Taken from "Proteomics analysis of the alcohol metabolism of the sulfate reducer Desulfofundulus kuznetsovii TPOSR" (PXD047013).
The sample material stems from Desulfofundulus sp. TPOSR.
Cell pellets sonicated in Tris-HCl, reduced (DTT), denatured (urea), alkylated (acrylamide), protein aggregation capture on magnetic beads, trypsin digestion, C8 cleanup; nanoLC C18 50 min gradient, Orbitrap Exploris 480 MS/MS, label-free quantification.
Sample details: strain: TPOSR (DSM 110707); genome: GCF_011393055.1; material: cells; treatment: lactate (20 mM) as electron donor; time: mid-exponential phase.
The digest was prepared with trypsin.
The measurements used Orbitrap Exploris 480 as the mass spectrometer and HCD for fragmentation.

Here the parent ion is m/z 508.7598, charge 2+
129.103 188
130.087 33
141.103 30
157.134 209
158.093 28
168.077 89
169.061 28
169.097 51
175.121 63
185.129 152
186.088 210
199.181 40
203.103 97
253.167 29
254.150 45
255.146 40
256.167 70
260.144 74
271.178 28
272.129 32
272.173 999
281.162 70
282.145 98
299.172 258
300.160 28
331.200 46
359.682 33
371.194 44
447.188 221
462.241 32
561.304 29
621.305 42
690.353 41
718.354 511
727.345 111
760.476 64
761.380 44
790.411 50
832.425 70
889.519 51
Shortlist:
  QGIPAYDPR (prob. 90%)
PTMs: none
Calculated monoisotopic mass: 1015.5087 Da
Intensity explained: 66%
Backbone bonds with an ion: 5 of 8
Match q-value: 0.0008
Measured neutral mass: 1015.505 Da
Stretches of unproven order: Q1-G2, A5-D7
Fragment assignments: 141.103 = internal PA-CO | 158.093 = a2 | 168.077 = b2-H2O | 169.061 = b2-NH3 | 169.097 = internal PA | 175.121 = y1 | 186.088 = b2 | 255.146 = y2-NH3 | 271.178 = a3 | 272.173 = y2 | 281.162 = b3-H2O | 282.145 = b3-NH3 | 299.172 = b3 | 359.682 = y6++ | 447.188 = internal PAYD | 621.305 = y5 | 718.354 = y6 | 727.345 = b7-H2O